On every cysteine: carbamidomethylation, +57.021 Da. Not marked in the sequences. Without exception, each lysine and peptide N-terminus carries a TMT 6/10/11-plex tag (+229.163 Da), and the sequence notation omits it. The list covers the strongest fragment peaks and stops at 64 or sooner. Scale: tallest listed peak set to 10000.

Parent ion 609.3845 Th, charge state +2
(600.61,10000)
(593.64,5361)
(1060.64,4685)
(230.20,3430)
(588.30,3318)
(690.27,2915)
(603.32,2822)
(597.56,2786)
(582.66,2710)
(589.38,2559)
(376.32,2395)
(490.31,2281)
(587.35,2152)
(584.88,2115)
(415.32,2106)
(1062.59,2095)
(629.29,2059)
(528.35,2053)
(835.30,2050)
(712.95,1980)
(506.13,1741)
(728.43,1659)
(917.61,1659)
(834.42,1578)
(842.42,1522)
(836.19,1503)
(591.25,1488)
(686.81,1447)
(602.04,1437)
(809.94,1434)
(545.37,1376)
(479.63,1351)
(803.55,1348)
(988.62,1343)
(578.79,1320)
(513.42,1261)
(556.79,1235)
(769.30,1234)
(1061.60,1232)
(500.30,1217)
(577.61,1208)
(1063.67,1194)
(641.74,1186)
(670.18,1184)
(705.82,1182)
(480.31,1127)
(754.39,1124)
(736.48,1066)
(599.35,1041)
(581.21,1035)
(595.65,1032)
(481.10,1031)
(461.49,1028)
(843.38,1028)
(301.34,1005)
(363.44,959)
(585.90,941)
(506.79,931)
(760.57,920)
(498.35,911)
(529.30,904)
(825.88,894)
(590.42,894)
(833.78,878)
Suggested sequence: ANLTVNK
Estimated probability: 0.99
Also possible: none
Modifications: only the fixed ones
Chemical formula: C48[13C]8H98N12[15N]2O15
Theoretical neutral mass: 1216.7545 Da
Mass error: -0.1 ppm
Share of listed intensity explained: 30%
Protein: Protein kinase domain-containing protein (PAPYR_10027, A0ABQ8U6Y4)
Protein positions: 944-950
Protein's organism: Paratrimastix pyriformis
Fragment matches: b1 = 301.34; y1 = 376.32; b2 = 415.32; y2 = 490.31; a3 = 500.30; b3 = 528.35; b3 iso1 = 529.30; precursor-H2O++ = 600.61; b4 = 629.29; y4 = 690.27; b5 = 728.43; y5 = 803.55; b6 = 842.42; b6 iso1 = 843.38; y6 = 917.61

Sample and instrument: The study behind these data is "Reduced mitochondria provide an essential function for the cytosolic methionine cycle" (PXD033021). Sample: Paratrimastix pyriformis. Experimental condition: material: cells; tmt channels: differential centrifugation subcellular fractions (LOPIT). enzyme=trypsin. Mass spectrometer: Orbitrap Fusion. Fragmentation method: CID. Fragment masses are of low resolution, good to about 0.5 m/z.